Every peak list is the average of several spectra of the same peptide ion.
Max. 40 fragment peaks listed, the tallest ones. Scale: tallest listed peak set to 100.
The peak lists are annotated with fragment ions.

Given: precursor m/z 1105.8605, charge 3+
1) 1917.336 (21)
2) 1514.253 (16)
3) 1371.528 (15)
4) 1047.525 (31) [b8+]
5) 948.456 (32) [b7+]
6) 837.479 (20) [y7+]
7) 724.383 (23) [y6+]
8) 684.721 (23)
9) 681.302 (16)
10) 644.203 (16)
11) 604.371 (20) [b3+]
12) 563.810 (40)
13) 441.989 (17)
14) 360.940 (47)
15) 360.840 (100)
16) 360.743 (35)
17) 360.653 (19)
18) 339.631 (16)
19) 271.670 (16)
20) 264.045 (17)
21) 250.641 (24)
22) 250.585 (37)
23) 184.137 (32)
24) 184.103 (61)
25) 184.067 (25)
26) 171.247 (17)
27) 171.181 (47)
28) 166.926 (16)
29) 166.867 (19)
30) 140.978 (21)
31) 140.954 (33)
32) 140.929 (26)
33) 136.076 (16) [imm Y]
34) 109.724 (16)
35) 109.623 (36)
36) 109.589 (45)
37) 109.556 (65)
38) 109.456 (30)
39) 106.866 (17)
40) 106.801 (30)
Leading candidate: (+304.21)-ALDGDGDVYEC(+57.02)SFVESTLTDLPFFASR, 0.60

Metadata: The material is from Arabidopsis thaliana. Peptide fragmentation: HCD.